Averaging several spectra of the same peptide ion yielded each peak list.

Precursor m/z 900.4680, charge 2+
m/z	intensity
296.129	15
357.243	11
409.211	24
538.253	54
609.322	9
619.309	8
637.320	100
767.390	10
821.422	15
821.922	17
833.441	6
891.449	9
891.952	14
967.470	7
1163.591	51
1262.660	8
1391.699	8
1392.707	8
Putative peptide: ASHLEVPVAEGSHEPLK
Probability correct: 99%
Close rivals: none in contention
Mods: none
Chemical formula: C79H126N22O26
Explained peaks: [(357.243, "y3"), (767.390, "y7"), (967.470, "y9"), (1163.591, "y11"), (1262.660, "y12"), (1391.699, "y13"), (821.422, "y15(2+)"), (296.129, "b3"), (409.211, "b4"), (538.253, "b5"), (637.320, "b6"), (833.441, "b8"), (619.309, "b6-H2O"), (609.322, "a6"), (891.449, "prec-H2O(2+)"), (891.952, "prec-NH3(2+)"), (821.922, "y15(2+) isotope"), (1392.707, "y13 isotope")]

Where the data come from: The specimen is from Zea mays. Method used for fragmentation: CID.